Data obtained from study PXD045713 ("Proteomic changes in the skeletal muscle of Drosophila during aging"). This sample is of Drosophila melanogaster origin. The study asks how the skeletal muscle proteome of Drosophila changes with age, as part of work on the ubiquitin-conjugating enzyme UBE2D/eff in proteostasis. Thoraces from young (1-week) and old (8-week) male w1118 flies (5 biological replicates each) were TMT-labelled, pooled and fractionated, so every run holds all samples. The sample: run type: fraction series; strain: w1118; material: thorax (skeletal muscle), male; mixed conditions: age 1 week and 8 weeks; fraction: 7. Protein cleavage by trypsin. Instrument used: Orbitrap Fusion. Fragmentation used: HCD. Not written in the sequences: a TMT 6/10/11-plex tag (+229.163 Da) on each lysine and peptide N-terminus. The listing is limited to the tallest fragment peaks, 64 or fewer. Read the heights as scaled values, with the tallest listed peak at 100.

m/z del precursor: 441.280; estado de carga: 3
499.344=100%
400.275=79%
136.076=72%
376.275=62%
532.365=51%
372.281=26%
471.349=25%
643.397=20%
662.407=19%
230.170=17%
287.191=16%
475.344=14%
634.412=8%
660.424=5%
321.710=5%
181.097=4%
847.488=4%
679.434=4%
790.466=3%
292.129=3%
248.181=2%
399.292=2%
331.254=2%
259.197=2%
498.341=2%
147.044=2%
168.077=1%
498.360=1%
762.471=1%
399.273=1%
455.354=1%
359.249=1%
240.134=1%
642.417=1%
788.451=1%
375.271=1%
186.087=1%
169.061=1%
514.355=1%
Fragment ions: 376.275 -> y1 +K | 475.344 -> y2 +V | 532.365 -> y3 +G | 660.424 -> y4 +Q | 287.191 -> b1 +G | 400.275 -> b2 +L | 499.344 -> b3 +V | 662.407 -> b4 +Y | 790.466 -> b5 +Q | 847.488 -> b6 +G | 359.249 -> y1-NH3 | 514.355 -> y3-H2O | 642.417 -> y4-H2O | 643.397 -> y4-NH3 | 259.197 -> a1 | 372.281 -> a2 | 471.349 -> a3 | 634.412 -> a4 | 762.471 -> a5 | 186.087 -> internal QG | 292.129 -> internal YQ | 136.076 -> imm Y | 230.170 -> whole tag
Match: GLVYQGVK, 0.99
Mods: only the fixed ones
Chemical formula: C56[13C]8H106N12[15N]2O15
Theoretical neutral mass: 1320.8171 Da
Explained intensity: 94%
Cleavages seen: 7 of 7
Protein: Isoleucine--tRNA ligase, cytoplasmic (IleRS, Q8MSW0)
Neutral mass: 1320.818 Da
Residues the ladder does not order: none